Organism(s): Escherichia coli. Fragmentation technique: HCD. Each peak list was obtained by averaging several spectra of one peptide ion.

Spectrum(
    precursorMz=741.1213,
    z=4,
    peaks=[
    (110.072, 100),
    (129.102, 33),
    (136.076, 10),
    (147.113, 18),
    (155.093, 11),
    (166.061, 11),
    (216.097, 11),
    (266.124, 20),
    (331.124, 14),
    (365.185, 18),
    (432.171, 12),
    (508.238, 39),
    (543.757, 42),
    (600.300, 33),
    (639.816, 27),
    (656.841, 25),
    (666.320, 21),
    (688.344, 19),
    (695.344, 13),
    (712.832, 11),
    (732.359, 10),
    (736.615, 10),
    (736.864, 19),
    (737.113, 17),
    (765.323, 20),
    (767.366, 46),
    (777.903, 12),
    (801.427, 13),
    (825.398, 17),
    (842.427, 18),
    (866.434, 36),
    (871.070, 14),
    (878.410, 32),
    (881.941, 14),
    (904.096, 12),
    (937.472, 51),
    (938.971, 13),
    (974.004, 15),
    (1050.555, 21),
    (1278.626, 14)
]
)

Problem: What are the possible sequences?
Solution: {"HQQQGGEIHALLLEEPENHLSHVSMK": 0.99}

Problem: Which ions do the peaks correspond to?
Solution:
ion	m/z
imm H	110.072
y1-18	129.102
y1	147.113
b2	266.124
y3	365.185
b9^2+	508.238
b10^2+	543.757
b11^2+	600.300
y11^2+	639.816
b12^2+	656.841
y6	688.344
precursor-18^4+	736.615
precursor-17^4+	736.864
precursor-17^4+ iso1	737.113
b7	765.323
b14^2+	777.903
y7	801.427
y14^2+	825.398
b15^2+	842.427
b23^3+	866.434
b8	878.410
y15^2+	881.941
y17^2+	974.004
y11	1278.626

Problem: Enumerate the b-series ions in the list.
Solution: b2, b7, b8, b9, b10, b11, b12, b14, b15 and b23.

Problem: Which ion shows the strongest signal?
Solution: m/z 110.072 = imm H; the immonium ion of histidine.